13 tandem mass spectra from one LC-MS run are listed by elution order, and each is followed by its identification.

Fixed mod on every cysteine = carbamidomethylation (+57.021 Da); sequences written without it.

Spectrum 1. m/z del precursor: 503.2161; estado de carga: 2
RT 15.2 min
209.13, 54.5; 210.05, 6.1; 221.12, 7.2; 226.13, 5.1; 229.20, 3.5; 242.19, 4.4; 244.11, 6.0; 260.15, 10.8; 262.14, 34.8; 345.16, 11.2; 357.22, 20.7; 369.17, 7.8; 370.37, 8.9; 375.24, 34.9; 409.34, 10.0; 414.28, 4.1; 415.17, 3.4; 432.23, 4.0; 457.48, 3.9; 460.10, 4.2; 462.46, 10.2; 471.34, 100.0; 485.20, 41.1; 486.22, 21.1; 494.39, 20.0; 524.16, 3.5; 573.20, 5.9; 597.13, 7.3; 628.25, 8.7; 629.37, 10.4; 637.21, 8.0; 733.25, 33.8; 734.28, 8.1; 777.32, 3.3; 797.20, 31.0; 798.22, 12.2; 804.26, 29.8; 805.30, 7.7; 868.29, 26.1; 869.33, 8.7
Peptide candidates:
1. HACLDM[Oxidation]SR: near certain
Ions assigned: 209.13 b2, 244.11 y2-H2O, 262.14 y2, 369.17 b3, 409.34 y3, 494.39 p-H2O^2, 524.16 y4, 597.13 b5, 637.21 y5, 797.20 y6, 798.22 y6 iso1, 868.29 y7, 869.33 y7 iso1

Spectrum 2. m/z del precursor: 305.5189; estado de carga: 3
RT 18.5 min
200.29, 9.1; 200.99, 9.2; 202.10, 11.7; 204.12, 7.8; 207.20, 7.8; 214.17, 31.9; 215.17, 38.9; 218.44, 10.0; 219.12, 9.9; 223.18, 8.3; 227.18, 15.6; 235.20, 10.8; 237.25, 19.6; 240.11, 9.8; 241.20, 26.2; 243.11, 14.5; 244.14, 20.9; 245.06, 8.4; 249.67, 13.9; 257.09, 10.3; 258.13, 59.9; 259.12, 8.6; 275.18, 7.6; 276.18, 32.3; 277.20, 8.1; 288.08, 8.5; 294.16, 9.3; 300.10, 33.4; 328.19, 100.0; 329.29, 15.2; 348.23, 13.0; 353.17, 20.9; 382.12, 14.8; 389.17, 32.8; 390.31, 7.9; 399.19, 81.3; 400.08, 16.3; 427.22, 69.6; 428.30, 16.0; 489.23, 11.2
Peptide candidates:
1. GRNVVLEK: near certain
Ions assigned: 214.17 b2 or b4^2, 276.18 y2, 294.16 y5^2, 328.19 b3, 389.17 y3, 390.31 y3 iso1, 427.22 b4, 428.30 b4 iso1

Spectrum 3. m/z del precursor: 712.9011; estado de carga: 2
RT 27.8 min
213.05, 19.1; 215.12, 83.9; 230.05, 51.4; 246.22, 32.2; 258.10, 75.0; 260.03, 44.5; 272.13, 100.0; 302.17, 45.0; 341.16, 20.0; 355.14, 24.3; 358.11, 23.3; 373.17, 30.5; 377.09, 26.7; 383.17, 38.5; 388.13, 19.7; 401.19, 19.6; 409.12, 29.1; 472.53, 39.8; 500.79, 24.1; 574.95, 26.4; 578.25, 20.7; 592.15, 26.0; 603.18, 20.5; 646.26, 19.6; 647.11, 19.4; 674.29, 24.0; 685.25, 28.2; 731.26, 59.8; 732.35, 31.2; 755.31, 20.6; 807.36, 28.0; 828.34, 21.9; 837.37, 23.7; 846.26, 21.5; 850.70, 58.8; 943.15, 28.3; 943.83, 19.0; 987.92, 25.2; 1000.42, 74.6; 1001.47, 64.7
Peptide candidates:
1. MKQETPITLHVK: very likely
Ions assigned: 246.22 y2, 260.03 b2, 358.11 b6^2, 383.17 y3, 388.13 b3, 807.36 y7, 828.34 b7

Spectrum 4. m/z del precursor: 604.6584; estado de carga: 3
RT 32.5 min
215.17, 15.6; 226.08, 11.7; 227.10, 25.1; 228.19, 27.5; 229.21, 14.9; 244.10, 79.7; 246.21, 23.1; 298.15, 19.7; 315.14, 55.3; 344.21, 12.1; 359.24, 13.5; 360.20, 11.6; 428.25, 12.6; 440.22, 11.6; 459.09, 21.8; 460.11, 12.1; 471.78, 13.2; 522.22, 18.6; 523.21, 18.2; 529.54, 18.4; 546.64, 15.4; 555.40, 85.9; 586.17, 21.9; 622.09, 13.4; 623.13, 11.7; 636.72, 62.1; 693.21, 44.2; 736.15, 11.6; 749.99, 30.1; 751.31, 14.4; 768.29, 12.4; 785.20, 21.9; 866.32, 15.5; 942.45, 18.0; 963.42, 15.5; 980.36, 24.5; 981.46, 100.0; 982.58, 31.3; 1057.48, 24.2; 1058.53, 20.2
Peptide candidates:
1. DQALITLDSSGTGLHKR: near certain
Ions assigned: 226.08 b2-H2O, 227.10 b2-NH3, 244.10 b2, 298.15 b3-NH3, 315.14 b3, 428.25 b4 or y8^2, 440.22 y3, 471.78 y9^2, 529.54 y10^2, 586.17 y11^2, 636.72 y12^2, 693.21 y13^2, 751.31 y7-NH3, 768.29 y7, 785.20 y15^2, 942.45 y9, 1057.48 y10, 1058.53 y10 iso1

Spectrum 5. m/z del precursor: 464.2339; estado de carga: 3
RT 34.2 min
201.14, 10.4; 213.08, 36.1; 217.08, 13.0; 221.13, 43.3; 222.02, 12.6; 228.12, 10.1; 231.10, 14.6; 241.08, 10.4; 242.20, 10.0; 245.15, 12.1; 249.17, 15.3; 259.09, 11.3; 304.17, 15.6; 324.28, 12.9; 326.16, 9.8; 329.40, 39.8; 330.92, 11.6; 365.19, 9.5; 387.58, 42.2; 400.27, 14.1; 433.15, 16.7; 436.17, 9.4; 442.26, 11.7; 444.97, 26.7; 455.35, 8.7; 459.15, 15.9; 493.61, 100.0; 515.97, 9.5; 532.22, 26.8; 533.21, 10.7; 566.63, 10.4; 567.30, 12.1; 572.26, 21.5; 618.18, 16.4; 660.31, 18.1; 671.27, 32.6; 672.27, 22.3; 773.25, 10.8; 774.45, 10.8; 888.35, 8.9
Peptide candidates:
1. EEFPDLKVEER: near certain
Ions assigned: 217.08 y3^2, 221.13 y5^3, 231.10 a2, 241.08 b2-H2O, 259.09 b2, 304.17 y2, 329.40 y8^3, 330.92 y5^2, 387.58 y6^2, 433.15 y3, 444.97 y7^2, 493.61 y8^2, 532.22 y4, 533.21 y4 iso1, 567.30 y9^2, 618.18 b5, 660.31 y5, 888.35 y7

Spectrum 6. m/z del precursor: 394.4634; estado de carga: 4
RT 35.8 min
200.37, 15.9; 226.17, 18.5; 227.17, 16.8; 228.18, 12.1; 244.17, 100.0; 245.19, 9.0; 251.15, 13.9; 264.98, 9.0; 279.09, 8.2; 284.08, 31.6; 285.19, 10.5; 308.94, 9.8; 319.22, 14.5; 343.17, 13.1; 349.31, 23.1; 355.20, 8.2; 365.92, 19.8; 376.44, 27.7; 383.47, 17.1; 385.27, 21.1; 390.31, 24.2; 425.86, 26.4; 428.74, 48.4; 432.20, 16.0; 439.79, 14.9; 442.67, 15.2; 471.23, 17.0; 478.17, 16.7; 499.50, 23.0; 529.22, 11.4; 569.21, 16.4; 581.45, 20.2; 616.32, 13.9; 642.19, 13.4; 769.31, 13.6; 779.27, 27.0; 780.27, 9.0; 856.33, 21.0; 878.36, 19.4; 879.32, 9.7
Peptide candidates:
1. YDIHIHVPEGAVPK: near certain
Ions assigned: 226.17 y2-H2O, 244.17 y2, 264.98 b4^2, 279.09 b2, 343.17 y3, 349.31 y7^2, 439.79 b7^2, 471.23 y5, 529.22 b4, 581.45 b10^2, 642.19 b5, 779.27 b6, 780.27 b6 iso1, 878.36 b7, 879.32 b7 iso1

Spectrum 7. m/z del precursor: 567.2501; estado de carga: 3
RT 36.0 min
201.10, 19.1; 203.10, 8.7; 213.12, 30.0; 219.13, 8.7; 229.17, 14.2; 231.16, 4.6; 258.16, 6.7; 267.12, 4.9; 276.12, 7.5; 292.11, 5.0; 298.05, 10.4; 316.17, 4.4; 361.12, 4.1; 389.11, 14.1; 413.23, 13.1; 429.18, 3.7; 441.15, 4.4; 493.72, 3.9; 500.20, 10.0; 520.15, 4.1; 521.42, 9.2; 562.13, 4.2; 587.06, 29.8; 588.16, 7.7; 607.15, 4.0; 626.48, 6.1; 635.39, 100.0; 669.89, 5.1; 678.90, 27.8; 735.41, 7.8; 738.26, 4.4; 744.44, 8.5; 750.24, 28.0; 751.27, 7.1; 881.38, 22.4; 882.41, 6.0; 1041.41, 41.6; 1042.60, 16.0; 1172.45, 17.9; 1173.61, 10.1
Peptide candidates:
1. IVMSPMCMYSSHEK: near certain
Ions assigned: 213.12 b2, 258.16 y2-H2O, 276.12 y2, 316.17 a3, 413.23 y3, 441.15 y7^2, 500.20 y4, 521.42 y8^2, 587.06 y9^2 or y5, 635.39 y10^2, 669.89 y11-H2O^2, 678.90 y11^2, 735.41 y12-H2O^2, 744.44 y12^2, 750.24 y6, 751.27 y6 iso1, 881.38 y7, 882.41 y7 iso1, 1041.41 y8, 1042.60 y8 iso1, 1172.45 y9, 1173.61 y9 iso1

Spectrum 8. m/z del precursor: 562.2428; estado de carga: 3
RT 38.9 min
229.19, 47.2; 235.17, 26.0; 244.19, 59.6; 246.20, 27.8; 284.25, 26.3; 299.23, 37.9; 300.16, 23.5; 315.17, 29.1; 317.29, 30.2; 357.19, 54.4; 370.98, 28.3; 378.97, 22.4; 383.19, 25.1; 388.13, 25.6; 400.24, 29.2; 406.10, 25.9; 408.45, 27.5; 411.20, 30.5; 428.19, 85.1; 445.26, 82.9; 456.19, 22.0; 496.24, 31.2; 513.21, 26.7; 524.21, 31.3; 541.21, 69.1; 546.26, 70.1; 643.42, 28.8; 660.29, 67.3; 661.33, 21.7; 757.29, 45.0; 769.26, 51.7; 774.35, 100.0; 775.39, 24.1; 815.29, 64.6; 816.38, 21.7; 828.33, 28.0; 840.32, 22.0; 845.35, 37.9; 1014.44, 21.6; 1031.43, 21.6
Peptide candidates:
1. LSDYDFEPFDGDHK: very likely
Ions assigned: 284.25 y2, 408.45 y7^2, 456.19 y4, 546.26 y9^2, 815.29 y7, 816.38 y7 iso1

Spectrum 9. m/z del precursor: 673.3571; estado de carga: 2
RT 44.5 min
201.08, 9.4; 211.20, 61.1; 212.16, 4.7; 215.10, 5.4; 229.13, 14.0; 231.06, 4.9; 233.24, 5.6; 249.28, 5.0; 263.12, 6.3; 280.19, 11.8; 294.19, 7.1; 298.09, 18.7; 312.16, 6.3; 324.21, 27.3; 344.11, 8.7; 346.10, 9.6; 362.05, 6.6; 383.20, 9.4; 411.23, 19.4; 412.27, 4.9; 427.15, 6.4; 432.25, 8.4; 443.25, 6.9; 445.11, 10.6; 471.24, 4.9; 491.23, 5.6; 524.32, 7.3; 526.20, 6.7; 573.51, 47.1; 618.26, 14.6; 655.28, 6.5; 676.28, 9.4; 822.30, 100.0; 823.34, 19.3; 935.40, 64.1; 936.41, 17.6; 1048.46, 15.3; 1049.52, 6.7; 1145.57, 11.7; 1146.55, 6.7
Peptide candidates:
1. LSPLLFGGEQER: near certain
Ions assigned: 201.08 b2, 280.19 b3-H2O, 298.09 b3, 383.20 a4, 411.23 b4, 412.27 b4 iso1, 432.25 y3, 524.32 b5, 573.51 y10^2, 618.26 y5, 822.30 y7, 823.34 y7 iso1, 935.40 y8, 936.41 y8 iso1, 1048.46 y9, 1049.52 y9 iso1, 1145.57 y10, 1146.55 y10 iso1

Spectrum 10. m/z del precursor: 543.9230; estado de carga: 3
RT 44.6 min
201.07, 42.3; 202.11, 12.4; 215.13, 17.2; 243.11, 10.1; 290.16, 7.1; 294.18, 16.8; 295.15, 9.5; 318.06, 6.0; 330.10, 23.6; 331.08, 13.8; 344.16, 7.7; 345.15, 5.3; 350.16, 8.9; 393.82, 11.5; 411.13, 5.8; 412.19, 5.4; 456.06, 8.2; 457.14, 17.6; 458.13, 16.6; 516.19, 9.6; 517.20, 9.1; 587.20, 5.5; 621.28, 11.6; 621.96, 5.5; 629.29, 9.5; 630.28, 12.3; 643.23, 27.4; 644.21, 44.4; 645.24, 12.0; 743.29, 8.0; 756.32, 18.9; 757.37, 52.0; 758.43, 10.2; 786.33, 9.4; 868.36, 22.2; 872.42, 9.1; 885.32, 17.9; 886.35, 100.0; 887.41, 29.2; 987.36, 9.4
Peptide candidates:
1. WMAPGWDPHELYK: very likely
Ions assigned: 290.16 a2, 318.06 b2, 393.82 y6^2, 621.28 y10^2, 786.33 y6

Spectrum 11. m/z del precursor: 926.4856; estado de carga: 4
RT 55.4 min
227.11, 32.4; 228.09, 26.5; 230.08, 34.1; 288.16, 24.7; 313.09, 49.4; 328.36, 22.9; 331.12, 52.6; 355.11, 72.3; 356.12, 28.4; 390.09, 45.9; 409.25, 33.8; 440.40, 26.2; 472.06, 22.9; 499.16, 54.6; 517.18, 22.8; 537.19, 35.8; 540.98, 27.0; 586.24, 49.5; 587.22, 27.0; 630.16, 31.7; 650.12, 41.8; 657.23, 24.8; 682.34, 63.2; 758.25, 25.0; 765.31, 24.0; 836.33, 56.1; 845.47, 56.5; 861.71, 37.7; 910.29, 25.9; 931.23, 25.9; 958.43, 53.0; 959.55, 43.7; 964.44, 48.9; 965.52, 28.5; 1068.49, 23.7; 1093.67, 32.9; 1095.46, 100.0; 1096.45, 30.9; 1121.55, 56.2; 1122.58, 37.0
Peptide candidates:
1. IRQGNIYIYPEQVYFNSTLYGDLGLKAPNEVK: very likely
Ions assigned: 586.24 y5, 657.23 y6, 682.34 b6, 845.47 b7, 861.71 y23^3, 958.43 b8, 1068.49 y10, 1121.55 b9, 1122.58 b9 iso1

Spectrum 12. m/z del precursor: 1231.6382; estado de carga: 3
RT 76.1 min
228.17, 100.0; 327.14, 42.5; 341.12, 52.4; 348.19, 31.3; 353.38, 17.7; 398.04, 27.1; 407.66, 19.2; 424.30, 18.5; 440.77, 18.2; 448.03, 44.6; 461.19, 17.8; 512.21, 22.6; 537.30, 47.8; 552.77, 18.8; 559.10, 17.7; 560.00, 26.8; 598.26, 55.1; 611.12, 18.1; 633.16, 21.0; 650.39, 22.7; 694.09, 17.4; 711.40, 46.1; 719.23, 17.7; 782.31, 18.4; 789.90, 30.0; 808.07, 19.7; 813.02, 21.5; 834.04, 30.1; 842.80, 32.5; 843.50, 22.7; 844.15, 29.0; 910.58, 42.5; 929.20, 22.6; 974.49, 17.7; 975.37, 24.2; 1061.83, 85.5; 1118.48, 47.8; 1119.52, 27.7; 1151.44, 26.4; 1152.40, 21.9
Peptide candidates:
1. NIVAAELADSCEVQLAYAIGVAQPVSISINTFGSGK: very likely
Ions assigned: 228.17 b2, 327.14 b3, 348.19 y4, 398.04 b4, 512.21 y10^2, 598.26 b6, 711.40 b7, 782.31 b8, 910.58 y9

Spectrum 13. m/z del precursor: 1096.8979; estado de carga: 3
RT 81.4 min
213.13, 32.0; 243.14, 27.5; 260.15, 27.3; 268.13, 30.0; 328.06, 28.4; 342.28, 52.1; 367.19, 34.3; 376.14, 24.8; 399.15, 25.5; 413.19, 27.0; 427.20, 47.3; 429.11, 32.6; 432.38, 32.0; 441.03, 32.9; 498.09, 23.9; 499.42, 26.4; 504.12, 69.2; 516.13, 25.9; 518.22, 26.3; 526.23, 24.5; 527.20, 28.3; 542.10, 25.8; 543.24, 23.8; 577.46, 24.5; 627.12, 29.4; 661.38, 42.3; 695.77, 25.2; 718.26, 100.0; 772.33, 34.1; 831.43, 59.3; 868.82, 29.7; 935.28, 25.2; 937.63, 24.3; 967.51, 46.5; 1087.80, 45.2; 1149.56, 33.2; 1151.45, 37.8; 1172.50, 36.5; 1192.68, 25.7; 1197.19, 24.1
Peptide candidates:
1. EVLTTEVYDVIDDPDVDVVIEVIGGVEQTK: very likely
Ions assigned: 342.28 b3, 376.14 y3, 526.23 b5-H2O, 661.38 y6, 718.26 y7, 772.33 b7, 831.43 y8, 935.28 b8, 1149.56 b10, 1172.50 y11

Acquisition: Material from Bacillus subtilis subsp. subtilis NCIB 3610 = ATCC 6051 = DSM 10 was analysed. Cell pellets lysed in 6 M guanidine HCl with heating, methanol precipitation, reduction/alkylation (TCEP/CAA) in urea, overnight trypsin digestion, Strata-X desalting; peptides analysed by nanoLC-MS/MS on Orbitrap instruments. Recorded for this sample: strain: NCIB 3610; material: pellicle biofilm cells; time: 32 h. Enzyme: trypsin. Acquired with HCD fragmentation. The fragment scans are low resolution (about ±0.5 m/z).